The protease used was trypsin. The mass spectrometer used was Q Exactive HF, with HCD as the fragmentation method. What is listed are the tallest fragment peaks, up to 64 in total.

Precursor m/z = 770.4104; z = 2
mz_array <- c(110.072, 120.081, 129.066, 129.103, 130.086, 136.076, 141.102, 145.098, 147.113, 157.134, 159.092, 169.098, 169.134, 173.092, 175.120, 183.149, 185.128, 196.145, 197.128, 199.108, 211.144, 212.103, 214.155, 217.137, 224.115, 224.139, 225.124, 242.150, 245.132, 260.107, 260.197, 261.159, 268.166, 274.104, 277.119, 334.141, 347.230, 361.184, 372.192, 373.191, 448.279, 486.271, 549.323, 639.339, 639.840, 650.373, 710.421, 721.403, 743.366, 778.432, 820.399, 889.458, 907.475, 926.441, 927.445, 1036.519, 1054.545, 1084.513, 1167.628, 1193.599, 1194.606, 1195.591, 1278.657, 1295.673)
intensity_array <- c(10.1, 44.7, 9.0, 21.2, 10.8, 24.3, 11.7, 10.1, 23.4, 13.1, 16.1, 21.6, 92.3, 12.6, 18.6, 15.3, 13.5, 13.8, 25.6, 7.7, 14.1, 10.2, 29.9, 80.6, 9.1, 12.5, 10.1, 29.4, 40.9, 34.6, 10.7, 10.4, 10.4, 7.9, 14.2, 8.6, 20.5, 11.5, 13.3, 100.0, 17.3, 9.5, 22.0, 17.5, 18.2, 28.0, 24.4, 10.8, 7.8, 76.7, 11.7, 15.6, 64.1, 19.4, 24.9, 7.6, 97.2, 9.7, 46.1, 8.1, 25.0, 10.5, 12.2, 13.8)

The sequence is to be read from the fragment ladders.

The precursor has m/z 770.4104 and charge 2+, which gives a neutral mass of 1538.806 Da.

y series (read from the C-terminus; start 19.018, water plus a proton):
y1 147.113: +128.095 = K
y2 260.197: +113.084 = L/I
y3 347.230: +87.033 = S
y4 448.279: +101.049 = T
y5 549.323: +101.044 = T
y6 650.373: +101.050 = T
y7 721.403: +71.030 = A
y8 778.432: +57.029 = G
y9 907.475: +129.043 = E
y10 1054.545: +147.070 = F
y11 1167.628: +113.083 = L/I
From: last y ion; to: whole peptide (MH+); difference: 372.19 = an unread stretch

b ladder (N-terminus first), start = proton (1.007):
b2 245.132: +244.125 = a gap that fits F + P, or L/I + M (order open)
b3 373.191: +128.059 = Q
b4 486.271: +113.080 = L/I
b ion 1193.599: +707.328 = an unread stretch
MH+ - H2O - last b ion: 328.20 = an unread stretch

Sequence with mass gaps: (244.125 Da)QLFEGATTTSLK. I and L are not distinguished.

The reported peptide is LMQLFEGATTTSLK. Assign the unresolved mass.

LM accounts for the 244.125 gap (calc. 244.125).
Peptide mass: 1538.801 Da (calculated).

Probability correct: 99%
Peak identities:
mz,ion
120.081,Imm-F
129.066,int. GA
129.103,y1-H2O
130.086,y1-NH3
145.098,int. AT-CO
147.113,y1
173.092,int. AT
214.155,int. QL-CO
217.137,a2
242.150,int. QL
245.132,b2
260.107,int. MQ
260.197,y2
261.159,int. LF
277.119,int. FE
334.141,int. FEG
347.230,y3
373.191,b3
448.279,y4
486.271,b4
549.323,y5
639.339,y12-H2O++
639.840,y12-NH3++
650.373,y6
721.403,y7
778.432,y8
889.458,y9-H2O
907.475,y9
1054.545,y10
1167.628,y11
1193.599,b11
1278.657,y12-NH3